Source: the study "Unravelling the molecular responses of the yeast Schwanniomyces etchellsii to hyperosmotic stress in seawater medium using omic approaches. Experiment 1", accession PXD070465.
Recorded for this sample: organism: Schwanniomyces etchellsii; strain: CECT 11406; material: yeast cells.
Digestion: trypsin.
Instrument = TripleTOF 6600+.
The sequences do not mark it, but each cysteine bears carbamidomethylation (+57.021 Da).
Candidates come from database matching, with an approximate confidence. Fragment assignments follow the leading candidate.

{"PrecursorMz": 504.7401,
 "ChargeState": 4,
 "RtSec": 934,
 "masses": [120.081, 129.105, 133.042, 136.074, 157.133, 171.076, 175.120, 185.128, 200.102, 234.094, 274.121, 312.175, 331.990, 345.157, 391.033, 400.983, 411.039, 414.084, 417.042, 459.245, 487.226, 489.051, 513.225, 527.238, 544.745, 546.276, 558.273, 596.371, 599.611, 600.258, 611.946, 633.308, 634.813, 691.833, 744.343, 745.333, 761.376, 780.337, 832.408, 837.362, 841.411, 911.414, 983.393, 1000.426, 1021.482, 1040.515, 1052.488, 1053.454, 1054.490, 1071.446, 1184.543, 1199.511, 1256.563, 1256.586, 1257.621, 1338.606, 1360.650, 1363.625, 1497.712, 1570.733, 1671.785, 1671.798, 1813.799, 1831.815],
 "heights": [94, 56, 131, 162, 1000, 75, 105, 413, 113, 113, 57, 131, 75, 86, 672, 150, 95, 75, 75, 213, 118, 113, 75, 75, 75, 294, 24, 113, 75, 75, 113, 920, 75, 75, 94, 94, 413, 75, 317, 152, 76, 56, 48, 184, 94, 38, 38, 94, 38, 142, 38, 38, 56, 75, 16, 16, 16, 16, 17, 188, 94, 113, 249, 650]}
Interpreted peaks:
immonium F 120.081
immonium C(cam) 133.042
immonium Y 136.074
a2 157.133
y1 175.120
b2 185.128
internal AQ 200.102
internal LC 274.121
y2 312.175
b3 345.157
y3 459.245
y4 546.276
y5 633.308
y6-NH3 744.343
y6 761.376
y7 832.408
b10 1021.482
y9 1052.488
b11 1184.543
y11 1256.586
y14 1570.733
y15 1671.785
y16-H2O 1813.799
y16 1831.815
Assignment: ALCTGEKGFGYAQSSFHR
Est. probability: 99%
Not ruled out: n/a
Elemental formula: C88H130N26O27S
Precursor mass error: -0.3 ppm
Explained intensity: 62%
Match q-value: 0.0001
Residues whose order the peaks leave open: A1-L2, G5-K7, G8-F9